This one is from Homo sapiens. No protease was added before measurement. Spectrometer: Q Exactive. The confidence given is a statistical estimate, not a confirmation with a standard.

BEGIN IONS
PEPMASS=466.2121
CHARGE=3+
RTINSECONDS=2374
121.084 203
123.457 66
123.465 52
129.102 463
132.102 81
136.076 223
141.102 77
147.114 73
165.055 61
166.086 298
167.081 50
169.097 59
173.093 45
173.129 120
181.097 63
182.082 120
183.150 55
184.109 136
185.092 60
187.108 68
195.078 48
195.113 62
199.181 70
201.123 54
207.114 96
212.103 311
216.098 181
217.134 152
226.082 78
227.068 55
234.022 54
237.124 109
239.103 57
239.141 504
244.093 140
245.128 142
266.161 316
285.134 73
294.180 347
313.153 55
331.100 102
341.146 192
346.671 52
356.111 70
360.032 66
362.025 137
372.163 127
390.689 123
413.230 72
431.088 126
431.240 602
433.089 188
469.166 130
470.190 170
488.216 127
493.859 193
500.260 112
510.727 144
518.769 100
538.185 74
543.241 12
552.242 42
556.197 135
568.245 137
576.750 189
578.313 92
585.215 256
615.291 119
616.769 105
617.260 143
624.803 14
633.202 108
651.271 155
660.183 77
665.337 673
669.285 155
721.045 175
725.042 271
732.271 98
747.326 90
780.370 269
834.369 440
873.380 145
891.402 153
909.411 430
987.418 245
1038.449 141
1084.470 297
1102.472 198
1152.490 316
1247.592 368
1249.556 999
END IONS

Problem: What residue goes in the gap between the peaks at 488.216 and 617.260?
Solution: Here the gap is 129.044, a match for glutamate (E) with its residue mass of 129.043.

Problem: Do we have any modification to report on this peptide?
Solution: Negative.

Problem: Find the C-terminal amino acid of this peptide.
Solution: F, that is, phenylalanine.

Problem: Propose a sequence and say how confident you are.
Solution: FPNEEDSFHKF
Match confidence: near certain, 99%

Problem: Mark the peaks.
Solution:
ion	m/z
y(1)	166.086
y(2)	294.180
y(3)	431.240
y(4)	578.313
y(5)	665.337
y(6)	780.370
y(6)^2	390.689
y(7)	909.411
y(8)	1038.449
y(9)	1152.490
y(9)^2	576.750
y(10)	1249.556
b(2)	245.128
b(4)	488.216
b(5)	617.260
b(6)	732.271
y(3)-18	413.230
y(7)-18	891.402
y(8)-18^2	510.727
y(9)-17^2	568.245
y(10)-17^2	616.769
a(2)	217.134
int PNE	341.146
int SFH	372.163
int PNEE	470.190
int SFHK	500.260
int PNEED	585.215

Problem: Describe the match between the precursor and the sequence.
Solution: From the calculated m/z, 466.2105, an error of +3.5 ppm follows.

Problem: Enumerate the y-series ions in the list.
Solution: y1, y2, y3, y4, y5, y6, y7, y8, y9 and y10.

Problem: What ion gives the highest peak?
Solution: m/z 1249.556 is identified as y(10), representing the last 10 residues (PNEEDSFHKF), charge 1+.